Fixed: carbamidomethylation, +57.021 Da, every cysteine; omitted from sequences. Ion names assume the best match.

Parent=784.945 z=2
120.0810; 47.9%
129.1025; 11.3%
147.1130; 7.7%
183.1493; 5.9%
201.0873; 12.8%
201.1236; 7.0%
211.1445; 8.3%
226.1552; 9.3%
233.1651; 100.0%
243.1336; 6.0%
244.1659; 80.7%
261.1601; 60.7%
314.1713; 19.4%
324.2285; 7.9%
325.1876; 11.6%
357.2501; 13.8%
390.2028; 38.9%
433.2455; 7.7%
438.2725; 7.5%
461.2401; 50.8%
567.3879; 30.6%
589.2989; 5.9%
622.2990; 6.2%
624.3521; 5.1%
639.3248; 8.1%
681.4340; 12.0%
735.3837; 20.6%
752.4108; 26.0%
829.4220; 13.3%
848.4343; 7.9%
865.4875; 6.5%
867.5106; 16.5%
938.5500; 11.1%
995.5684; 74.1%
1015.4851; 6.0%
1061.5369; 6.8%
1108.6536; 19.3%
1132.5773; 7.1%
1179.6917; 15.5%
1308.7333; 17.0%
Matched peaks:
imm F 120.0810
y1-H2O 129.1025
y1 147.1130
EA internal 201.0873
y2-H2O 226.1552
a2 233.1651
IE internal 243.1336
y2 244.1659
b2 261.1601
IEA internal 314.1713
PLL internal 324.2285
y3 357.2501
b3 390.2028
a4 433.2455
b4 461.2401
y5 567.3879
y6 681.4340
y7 867.5106
y8 938.5500
y9 995.5684
y10 1108.6536
y11 1179.6917
y12 1308.7333
Matches:
#1 FIEAIGAWNPLLPK, 99%
Molecular formula: C77H117N17O18 | Theoretical neutral mass: 1567.8762 Da | Backbone bonds with an ion: 11 of 13 | Neutral mass: 1567.875 Da | Order not shown by the fragments: F1-I2, P10-L11
Further peaks fit a co-eluting peptide: LPNLANVWDVVSSR, charge 2, m/z 785.42; its peaks: b2 211.1445, b3 325.1876, b4 438.2725, y9 1061.5369, y10 1132.5773

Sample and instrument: Digest: trypsin. Data were collected on Q Exactive.